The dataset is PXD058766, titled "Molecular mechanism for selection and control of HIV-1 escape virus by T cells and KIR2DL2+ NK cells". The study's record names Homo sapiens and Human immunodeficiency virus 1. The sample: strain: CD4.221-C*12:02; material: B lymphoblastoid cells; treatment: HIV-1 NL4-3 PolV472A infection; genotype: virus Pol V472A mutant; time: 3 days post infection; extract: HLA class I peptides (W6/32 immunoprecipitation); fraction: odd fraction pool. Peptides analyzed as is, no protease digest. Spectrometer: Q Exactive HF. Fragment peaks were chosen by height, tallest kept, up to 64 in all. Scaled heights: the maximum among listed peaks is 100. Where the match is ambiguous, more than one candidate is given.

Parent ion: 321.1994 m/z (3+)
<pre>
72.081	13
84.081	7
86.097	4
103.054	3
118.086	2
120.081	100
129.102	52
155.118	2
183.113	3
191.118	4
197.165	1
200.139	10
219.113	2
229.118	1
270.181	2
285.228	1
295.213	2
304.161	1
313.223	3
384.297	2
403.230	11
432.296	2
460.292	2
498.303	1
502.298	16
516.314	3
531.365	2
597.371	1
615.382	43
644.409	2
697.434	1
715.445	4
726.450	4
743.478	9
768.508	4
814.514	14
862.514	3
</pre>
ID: FAKLVREV [0.99]
Molecular formula: C45H76N12O11 | Mass error: +0.7 ppm | Matched intensity: 74% | Cleavages seen: 6 of 7 | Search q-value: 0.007 | Taxon: Homo sapiens | Observed mass: 960.576 Da | Order taken from the database: R6-E7
Peak annotations: immonium F at 120.081; y5 at 615.382; y4 at 502.298; y7 at 814.514; immonium V at 72.081; y3 at 403.230; int. AK at 200.139; y6 at 743.478; immonium K-NH3 at 84.081; immonium L/I at 86.097; a2 at 191.118; y6-NH3 at 726.450; int. AKL at 313.223; a4 at 432.296; b4 at 460.292; y1 at 118.086; b2 at 219.113; y2-H2O at 229.118; y5-H2O at 597.371; int. LVRE at 498.303